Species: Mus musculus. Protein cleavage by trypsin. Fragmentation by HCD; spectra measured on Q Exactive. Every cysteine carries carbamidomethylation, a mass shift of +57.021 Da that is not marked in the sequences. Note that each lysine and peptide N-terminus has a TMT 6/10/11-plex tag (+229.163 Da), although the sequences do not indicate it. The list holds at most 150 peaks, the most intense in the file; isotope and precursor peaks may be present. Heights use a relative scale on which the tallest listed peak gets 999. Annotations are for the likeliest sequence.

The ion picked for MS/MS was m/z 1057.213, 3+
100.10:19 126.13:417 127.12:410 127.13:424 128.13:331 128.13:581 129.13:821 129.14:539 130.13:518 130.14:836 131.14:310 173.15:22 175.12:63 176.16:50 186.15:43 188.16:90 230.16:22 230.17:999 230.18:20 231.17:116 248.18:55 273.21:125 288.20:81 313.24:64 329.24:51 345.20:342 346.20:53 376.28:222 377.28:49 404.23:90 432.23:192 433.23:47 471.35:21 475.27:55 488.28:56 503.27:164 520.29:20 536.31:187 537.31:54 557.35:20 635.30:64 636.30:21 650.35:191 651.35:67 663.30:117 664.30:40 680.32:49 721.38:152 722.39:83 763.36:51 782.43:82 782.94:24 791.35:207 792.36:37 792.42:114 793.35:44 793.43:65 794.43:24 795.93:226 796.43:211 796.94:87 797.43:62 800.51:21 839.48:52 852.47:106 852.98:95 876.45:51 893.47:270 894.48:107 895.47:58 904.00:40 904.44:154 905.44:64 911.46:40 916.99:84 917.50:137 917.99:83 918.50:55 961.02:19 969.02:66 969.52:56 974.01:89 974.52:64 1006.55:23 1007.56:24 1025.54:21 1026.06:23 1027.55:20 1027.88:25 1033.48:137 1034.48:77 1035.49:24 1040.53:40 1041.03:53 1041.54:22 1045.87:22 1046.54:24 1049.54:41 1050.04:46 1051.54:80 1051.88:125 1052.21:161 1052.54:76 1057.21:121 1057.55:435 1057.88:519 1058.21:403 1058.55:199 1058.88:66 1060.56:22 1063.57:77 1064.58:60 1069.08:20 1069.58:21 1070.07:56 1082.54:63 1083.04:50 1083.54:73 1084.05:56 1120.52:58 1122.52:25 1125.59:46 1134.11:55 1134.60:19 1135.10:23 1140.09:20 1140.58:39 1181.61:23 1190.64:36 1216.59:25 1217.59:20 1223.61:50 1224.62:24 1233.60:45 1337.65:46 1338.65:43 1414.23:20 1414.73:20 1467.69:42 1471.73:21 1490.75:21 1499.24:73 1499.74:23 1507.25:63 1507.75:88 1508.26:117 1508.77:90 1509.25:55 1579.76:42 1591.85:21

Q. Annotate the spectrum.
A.
| m/z | ion |
|---|---|
| 376.28 | y1 |
| 536.31 | y2 |
| 650.35 | y3 |
| 721.38 | y4 |
| 792.42 | y5 |
| 893.47 | y6 |
| 1006.55 | y7 |
| 1063.57 | y8 |
| 1223.61 | y9 |
| 1337.65 | y10 |
| 969.02 | y13++ |
| 1069.08 | y15++ |
| 345.20 | b1 |
| 432.23 | b2 |
| 503.27 | b3 |
| 663.30 | b4 |
| 791.35 | b5 |
| 904.44 | b6 |
| 1033.48 | b7 |
| 1120.52 | b8 |
| 1233.60 | b9 |
| 795.93 | b10++ |
| 852.47 | b11++ |
| 916.99 | b12++ |
| 974.01 | b13++ |
| 1082.54 | b15++ |
| 876.45 | y6-NH3 |
| 1060.56 | y15-NH3++ |
| 404.23 | a2 |
| 475.27 | a3 |
| 635.30 | a4 |
| 763.36 | a5 |
| 1051.54 | precursor-NH3+++ |
| 1057.21 | precursor+++ |
| 471.35 | internal LK |
| 230.17 | tag ion |
| 126.13 | reporter ion |
| 127.12 | reporter ion |
| 127.13 | reporter ion |
| 128.13 | reporter ion |
| 128.13 | reporter ion |
| 129.13 | reporter ion |
| 129.14 | reporter ion |
| 130.13 | reporter ion |
| 130.14 | reporter ion |
| 131.14 | reporter ion |
| 231.17 | tag ion 13C |
| 346.20 | b1 13C |
| 377.28 | y1 13C |
| 433.23 | b2 13C |
| 537.31 | y2 13C |
| 636.30 | a4 13C |
| 651.35 | y3 13C |
| 664.30 | b4 13C |
| 722.39 | y4 13C |
| 792.36 | b5 13C |
| 793.43 | y5 13C |
| 794.43 | y5 13C2 |
| 796.43 | b10++ 13C |
| 796.94 | b10++ 13C2 |
| 797.43 | b10++ 13C3 |
| 852.98 | b11++ 13C |
| 894.48 | y6 13C |
| 895.47 | y6 13C2 |
| 905.44 | b6 13C |
| 917.50 | b12++ 13C |
| 917.99 | b12++ 13C2 |
| 918.50 | b12++ 13C3 |
| 969.52 | y13++ 13C |
| 974.52 | b13++ 13C |
| 1007.56 | y7 13C |
| 1034.48 | b7 13C |
| 1035.49 | b7 13C2 |
| 1051.88 | precursor-NH3+++ 13C |
| 1052.21 | precursor-NH3+++ 13C2 |
| 1052.54 | precursor-NH3+++ 13C3 |
| 1057.55 | precursor+++ 13C |
| 1057.88 | precursor+++ 13C2 |
| 1058.21 | precursor+++ 13C3 |
| 1064.58 | y8 13C |
| 1069.58 | y15++ 13C |
| 1083.04 | b15++ 13C |
| 1083.54 | b15++ 13C2 |
| 1084.05 | b15++ 13C3 |
| 1224.62 | y9 13C |
| 1338.65 | y10 13C |

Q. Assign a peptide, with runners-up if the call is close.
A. {"DSACQLESLKLENCGITAANCK": "high"}